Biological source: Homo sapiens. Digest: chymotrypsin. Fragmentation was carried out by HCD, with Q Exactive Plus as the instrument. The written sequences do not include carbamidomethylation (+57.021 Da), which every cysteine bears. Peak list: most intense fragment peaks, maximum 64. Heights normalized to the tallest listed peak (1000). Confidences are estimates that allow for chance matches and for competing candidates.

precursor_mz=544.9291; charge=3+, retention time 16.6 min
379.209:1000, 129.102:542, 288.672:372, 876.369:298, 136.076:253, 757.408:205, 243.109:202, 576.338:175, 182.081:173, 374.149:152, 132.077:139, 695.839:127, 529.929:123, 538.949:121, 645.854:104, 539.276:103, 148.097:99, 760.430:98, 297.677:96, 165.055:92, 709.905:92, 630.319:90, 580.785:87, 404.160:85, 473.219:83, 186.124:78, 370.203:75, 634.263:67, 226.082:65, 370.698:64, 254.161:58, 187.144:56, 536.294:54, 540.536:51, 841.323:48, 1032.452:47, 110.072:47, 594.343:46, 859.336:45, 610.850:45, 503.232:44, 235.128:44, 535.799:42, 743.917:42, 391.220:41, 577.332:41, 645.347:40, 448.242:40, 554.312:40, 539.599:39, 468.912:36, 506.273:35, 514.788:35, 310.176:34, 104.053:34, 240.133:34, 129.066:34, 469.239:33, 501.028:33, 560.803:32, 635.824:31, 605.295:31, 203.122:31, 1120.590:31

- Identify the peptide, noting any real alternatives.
  NQMVKCDPRHGKY 99%

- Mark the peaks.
  182.081 [y1] | 310.176 [y2] | 757.408 [y6] | 379.209 [y6^2+] | 580.785 [y9^2+] | 630.319 [y10^2+] | 695.839 [y11^2+] | 243.109 [b2] | 374.149 [b3] | 473.219 [b4] | 876.369 [b7] | 370.698 [y6-NH3^2+] | 226.082 [b2-NH3] | 859.336 [b7-NH3] | 186.124 [internal GK] | 254.161 [internal PR] | 391.220 [internal PRH] | 404.160 [internal KCD] | 448.242 [internal PRHG] | 503.232 [internal VKCD] | 576.338 [internal PRHGK] | 104.053 [immonium M] | 110.072 [immonium H] | 136.076 [immonium Y]

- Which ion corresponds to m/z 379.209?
  You are looking at y6^2+ at m/z 379.209, which corresponds to the last 6 residues (PRHGKY), charge 2+.

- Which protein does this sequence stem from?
  Tubulin alpha-1A chain (TUBA1A, Q71U36), residues 300 to 312; it is shared, with other genes numbering 5.